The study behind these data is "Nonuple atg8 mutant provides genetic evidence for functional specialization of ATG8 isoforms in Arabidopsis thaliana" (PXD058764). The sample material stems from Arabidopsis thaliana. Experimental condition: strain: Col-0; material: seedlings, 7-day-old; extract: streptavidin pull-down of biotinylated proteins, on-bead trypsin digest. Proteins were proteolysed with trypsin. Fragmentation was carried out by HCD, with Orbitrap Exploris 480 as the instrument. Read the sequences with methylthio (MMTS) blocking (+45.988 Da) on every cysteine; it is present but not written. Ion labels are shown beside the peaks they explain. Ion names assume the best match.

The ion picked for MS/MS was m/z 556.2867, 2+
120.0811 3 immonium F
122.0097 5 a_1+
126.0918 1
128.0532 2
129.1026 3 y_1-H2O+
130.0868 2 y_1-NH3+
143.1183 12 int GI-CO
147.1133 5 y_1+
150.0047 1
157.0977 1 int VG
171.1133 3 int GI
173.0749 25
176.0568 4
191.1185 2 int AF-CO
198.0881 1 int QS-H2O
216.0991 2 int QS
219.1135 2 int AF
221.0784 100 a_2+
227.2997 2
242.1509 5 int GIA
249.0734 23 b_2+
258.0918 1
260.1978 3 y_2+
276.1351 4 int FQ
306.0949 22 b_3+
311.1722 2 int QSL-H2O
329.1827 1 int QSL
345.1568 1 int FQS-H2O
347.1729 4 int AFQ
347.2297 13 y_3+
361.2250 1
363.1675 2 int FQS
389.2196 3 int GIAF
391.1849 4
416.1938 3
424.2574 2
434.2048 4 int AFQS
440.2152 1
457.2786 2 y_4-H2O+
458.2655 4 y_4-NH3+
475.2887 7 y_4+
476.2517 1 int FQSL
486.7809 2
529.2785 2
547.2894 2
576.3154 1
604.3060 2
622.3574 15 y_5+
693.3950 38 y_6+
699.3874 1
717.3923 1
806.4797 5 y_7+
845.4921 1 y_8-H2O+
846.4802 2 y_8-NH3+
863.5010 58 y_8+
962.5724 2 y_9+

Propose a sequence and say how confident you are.
CVGIAFQSLK, near certain

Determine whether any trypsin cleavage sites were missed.
Count: 0.

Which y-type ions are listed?
y1, y2, y3, y4, y5, y6, y7, y8 and y9.